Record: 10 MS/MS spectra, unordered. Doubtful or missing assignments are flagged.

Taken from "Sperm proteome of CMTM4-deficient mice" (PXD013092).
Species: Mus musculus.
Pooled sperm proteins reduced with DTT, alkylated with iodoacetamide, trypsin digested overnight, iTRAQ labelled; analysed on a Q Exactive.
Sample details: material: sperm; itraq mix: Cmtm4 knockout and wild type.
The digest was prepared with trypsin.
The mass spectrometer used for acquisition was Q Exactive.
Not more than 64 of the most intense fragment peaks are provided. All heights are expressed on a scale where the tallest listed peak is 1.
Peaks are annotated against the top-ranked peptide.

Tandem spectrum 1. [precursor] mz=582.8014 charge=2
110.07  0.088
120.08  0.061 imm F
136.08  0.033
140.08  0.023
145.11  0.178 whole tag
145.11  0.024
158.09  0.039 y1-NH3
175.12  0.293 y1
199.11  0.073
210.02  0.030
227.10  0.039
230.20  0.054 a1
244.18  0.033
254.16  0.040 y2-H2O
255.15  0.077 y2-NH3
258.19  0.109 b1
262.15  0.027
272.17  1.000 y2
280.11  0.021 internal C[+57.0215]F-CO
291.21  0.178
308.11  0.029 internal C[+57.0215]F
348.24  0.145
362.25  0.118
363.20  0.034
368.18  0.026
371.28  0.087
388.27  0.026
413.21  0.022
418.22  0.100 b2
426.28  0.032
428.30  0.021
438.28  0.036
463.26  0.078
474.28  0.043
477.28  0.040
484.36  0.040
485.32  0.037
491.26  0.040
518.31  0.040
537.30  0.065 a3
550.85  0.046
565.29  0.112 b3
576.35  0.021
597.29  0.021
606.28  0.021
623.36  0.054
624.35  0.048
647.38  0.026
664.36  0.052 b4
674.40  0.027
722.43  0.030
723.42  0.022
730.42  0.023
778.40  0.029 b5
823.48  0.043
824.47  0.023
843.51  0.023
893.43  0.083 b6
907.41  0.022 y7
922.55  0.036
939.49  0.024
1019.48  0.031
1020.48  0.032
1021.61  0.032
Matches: {"[+144.1021]-IC[+57.0215]FVNDPR": "firm"}
Molecular formula: C48[13C]3H81N14[15N]O14S
Share of listed intensity explained: 54%
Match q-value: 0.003
Protein match: Bleomycin hydrolase (Blmh, Q8R016)
Taxon: Mus musculus

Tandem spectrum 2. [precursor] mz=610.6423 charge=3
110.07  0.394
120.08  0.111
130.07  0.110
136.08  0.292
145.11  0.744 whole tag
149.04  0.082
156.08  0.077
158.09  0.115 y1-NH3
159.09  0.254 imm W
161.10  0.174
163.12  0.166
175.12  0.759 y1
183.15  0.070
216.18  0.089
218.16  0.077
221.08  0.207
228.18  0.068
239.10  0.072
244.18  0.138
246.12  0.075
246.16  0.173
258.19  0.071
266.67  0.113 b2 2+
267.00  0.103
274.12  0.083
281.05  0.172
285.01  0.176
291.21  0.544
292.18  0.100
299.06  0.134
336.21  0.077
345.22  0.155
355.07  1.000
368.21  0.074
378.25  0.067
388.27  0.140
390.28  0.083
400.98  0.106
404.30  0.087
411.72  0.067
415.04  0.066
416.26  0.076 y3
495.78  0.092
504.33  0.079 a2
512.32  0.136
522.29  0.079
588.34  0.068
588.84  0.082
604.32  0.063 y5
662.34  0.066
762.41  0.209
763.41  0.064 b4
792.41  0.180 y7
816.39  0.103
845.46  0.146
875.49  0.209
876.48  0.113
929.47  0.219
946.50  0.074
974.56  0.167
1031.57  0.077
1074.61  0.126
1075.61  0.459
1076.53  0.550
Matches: {"[+144.1021]-K[+144.1021]DAC[+57.0215]SWSTGMQLR isolated at M+2": "firm"}
Molecular formula: C71[13C]6H126N22[15N]2O23S2
Share of listed intensity explained: 22%
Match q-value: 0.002
Protein match: Unconventional myosin-Vb (Myo5b, P21271)
Taxon: Mus musculus

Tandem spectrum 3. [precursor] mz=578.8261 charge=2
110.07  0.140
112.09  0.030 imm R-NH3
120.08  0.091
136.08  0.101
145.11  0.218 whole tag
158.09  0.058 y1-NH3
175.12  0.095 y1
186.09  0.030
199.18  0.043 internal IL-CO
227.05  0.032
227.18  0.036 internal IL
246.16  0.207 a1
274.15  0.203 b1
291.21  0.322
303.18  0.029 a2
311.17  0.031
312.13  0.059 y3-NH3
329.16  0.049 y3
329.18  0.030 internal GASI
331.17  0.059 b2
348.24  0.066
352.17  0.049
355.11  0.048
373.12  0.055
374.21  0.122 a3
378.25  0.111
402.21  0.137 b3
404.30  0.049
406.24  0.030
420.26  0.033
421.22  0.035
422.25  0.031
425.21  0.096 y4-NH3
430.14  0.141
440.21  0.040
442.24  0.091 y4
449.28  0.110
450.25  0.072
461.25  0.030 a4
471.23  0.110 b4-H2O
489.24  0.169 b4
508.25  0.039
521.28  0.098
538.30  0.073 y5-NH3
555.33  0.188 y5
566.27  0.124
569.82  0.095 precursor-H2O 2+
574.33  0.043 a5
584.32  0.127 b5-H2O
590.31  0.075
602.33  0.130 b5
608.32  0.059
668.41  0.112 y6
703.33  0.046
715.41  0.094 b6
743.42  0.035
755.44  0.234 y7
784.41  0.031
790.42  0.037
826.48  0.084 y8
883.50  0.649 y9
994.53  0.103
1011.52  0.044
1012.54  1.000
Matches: {"[+144.1021]-EGASILLD[-18.0106]GR": "good"}
Molecular formula: C47[13C]3H85N14[15N]O16
Share of listed intensity explained: 53%
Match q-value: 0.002
Protein match: Methylmalonate-semialdehyde/malonate-semialdehyde dehydrogenase [acylating], mitochondrial (Aldh6a1, Q9EQ20)
Taxon: Mus musculus

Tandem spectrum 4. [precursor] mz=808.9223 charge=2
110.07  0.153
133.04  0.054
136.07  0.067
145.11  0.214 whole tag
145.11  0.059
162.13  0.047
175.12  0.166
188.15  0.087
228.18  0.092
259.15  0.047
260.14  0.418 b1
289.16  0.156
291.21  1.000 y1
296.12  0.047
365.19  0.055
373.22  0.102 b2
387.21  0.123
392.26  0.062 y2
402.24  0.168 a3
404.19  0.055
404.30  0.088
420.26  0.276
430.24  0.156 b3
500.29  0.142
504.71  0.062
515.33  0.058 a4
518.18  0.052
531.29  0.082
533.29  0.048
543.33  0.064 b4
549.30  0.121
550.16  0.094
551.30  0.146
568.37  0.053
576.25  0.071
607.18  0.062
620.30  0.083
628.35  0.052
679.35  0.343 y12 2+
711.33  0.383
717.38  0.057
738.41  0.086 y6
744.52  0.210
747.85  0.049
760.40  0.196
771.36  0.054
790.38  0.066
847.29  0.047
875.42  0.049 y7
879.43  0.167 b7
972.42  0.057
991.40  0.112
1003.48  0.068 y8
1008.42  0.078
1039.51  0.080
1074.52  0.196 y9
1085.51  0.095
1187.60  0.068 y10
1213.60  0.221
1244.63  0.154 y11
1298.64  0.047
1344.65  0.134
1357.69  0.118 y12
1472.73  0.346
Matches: {"[+144.1021]-DLGLAQDSATSTK[+144.1021] + a sodium ion in place of a proton (+21.982 Da) (site open)": "good"}
Protein match: 3-hydroxyisobutyrate dehydrogenase, mitochondrial (Hibadh, Q99L13)
Taxon: Mus musculus

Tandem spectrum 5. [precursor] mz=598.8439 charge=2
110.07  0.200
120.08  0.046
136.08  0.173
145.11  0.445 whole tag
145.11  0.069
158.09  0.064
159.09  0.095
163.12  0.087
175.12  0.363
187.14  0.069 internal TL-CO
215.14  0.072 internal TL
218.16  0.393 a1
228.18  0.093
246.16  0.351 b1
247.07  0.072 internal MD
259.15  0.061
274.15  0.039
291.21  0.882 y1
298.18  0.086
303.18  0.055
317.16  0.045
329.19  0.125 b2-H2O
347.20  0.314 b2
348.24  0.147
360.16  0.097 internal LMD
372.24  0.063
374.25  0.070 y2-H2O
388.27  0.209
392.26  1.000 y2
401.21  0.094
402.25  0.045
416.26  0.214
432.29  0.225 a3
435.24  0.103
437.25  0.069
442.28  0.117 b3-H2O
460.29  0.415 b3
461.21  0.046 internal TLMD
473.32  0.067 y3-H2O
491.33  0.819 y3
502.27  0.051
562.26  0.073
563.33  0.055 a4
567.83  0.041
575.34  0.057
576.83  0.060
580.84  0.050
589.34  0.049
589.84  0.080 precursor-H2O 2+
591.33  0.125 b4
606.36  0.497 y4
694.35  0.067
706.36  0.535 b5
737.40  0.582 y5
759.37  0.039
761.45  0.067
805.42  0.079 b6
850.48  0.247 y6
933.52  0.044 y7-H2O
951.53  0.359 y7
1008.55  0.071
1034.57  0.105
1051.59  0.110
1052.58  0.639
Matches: {"[+144.1021]-TTLMDVTK[+144.1021]": "firm"}
Molecular formula: C46[13C]6H93N11[15N]2O16S
Share of listed intensity explained: 68%
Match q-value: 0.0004
Protein match: Acid ceramidase (Asah1, Q9WV54)
Taxon: Mus musculus
Termini: one end was not made by the enzyme

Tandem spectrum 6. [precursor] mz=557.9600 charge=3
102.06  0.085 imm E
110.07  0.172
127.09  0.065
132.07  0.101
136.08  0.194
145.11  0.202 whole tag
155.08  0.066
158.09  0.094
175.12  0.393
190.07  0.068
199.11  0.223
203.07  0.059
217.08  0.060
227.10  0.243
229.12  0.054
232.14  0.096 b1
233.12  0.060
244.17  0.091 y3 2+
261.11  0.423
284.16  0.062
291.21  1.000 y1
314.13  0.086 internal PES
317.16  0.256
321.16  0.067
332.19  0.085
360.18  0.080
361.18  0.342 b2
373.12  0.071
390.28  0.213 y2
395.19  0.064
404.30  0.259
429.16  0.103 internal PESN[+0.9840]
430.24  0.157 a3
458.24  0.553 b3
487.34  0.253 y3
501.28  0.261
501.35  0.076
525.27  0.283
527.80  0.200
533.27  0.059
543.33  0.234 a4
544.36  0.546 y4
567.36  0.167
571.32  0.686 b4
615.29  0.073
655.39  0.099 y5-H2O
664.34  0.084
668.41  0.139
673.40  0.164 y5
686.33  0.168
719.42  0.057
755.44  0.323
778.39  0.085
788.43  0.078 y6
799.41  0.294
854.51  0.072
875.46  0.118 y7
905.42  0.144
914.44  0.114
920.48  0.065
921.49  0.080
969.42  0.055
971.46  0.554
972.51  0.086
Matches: {"[+144.1021]-SEPIPESN[+0.9840]EGPVK[+144.1021]": "firm"}
Molecular formula: C67[13C]6H118N16[15N]2O26
Share of listed intensity explained: 43%
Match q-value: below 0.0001
Protein match: Protein disulfide-isomerase A3 (Pdia3, P27773)
Taxon: Mus musculus

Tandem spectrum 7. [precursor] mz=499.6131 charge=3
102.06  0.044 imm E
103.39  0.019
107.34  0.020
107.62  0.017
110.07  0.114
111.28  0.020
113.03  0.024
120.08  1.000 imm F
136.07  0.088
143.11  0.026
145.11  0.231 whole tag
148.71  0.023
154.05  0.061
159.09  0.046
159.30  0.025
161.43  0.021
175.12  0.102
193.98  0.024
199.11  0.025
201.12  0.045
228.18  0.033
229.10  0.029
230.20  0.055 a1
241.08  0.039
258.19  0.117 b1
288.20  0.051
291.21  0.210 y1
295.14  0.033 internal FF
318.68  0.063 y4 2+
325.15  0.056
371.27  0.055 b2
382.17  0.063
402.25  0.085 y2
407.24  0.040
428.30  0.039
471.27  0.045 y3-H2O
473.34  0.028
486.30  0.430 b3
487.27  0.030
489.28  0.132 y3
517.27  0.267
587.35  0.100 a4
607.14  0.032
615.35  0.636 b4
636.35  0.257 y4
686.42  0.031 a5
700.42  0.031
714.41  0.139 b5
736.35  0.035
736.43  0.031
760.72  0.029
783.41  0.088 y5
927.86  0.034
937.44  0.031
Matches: {"[+144.1021]-LLDEVFFSE[-18.0106]K[+144.1021]": "tentative", "[+144.1021]-LLDEVFFS[-18.0106]EK[+144.1021]": "speculative"}
The site of the modification is ambiguous.
Protein match: Proteasome subunit alpha type-4 (Psma4, Q9R1P0)
Taxon: Mus musculus

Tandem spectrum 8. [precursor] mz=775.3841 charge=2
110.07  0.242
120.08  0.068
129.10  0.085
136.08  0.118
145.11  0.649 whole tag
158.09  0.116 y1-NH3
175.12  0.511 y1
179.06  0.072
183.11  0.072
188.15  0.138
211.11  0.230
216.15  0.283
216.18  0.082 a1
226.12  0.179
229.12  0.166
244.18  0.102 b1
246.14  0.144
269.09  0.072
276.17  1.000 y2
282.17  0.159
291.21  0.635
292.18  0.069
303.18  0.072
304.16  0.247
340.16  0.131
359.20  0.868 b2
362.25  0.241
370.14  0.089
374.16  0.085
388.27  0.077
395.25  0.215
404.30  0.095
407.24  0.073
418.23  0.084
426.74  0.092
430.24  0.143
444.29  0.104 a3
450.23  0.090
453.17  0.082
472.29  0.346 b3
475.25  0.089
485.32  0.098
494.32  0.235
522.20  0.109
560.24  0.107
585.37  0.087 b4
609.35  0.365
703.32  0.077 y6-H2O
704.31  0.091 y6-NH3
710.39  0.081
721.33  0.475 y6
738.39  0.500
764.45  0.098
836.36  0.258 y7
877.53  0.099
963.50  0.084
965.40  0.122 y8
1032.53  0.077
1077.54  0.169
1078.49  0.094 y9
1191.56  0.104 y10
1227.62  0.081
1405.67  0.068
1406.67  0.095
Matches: {"[+144.1021]-VDILEN[+0.9840]QAMDTR": "firm"}
Molecular formula: C61[13C]3H108N17[15N]O24S
Share of listed intensity explained: 42%
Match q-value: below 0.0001
Protein match: Glutathione S-transferase Mu 2 (Gstm2, P15626)
Taxon: Mus musculus

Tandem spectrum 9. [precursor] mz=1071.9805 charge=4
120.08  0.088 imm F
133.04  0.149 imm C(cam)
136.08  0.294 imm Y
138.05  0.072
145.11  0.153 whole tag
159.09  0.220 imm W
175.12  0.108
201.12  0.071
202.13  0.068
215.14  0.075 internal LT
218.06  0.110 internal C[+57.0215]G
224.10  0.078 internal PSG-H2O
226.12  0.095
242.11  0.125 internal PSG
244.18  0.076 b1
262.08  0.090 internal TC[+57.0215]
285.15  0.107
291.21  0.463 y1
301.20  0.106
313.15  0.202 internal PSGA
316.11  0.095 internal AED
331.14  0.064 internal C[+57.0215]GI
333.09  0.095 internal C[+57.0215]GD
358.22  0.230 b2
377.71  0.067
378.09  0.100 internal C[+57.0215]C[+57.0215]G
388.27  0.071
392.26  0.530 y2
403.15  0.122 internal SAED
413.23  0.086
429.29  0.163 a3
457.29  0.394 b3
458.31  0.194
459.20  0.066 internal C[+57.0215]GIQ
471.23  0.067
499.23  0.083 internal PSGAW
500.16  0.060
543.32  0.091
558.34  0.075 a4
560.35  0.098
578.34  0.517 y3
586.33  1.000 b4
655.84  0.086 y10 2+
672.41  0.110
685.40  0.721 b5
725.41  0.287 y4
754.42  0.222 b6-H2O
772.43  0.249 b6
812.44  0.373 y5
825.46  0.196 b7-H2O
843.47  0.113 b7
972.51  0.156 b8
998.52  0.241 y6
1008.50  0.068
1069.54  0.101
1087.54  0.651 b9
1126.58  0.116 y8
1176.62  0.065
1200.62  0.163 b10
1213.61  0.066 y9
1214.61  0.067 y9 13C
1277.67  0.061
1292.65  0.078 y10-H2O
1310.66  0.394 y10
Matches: {"[+144.1021]-VNVEVSAEDLLTC[+57.0215]C[+57.0215]GIQC[+57.0215]GDGC[+57.0215]N[+0.9840]GGYPSGAWSFWTK[+144.1021] isolated at M+1": "fair"}

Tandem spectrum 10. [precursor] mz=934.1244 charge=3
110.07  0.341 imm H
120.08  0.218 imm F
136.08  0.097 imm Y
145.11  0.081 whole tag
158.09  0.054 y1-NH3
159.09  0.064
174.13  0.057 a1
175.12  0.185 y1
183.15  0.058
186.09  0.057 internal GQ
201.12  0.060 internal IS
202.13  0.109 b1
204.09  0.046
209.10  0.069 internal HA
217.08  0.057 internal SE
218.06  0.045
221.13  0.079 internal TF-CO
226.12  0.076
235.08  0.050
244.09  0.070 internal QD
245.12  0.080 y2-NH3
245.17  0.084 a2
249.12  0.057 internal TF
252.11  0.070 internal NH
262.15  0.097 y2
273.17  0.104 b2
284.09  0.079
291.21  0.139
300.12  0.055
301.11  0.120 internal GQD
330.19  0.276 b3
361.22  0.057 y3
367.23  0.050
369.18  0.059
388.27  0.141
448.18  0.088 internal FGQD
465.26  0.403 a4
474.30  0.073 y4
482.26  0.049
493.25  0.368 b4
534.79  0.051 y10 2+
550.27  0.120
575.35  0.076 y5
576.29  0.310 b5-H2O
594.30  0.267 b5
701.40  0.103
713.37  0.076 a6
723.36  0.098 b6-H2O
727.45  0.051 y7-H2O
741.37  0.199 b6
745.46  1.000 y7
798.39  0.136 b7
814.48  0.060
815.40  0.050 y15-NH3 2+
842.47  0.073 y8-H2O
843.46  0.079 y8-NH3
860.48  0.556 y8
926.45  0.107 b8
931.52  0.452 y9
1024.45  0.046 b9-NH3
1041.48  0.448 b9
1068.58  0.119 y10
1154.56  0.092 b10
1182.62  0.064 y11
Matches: {"[+144.1021]-GAGYTFGQDISETFNHAN[+0.9840]GLTLVSR": "firm"}
Molecular formula: C120[13C]3H186N33[15N]O41
Share of listed intensity explained: 87%
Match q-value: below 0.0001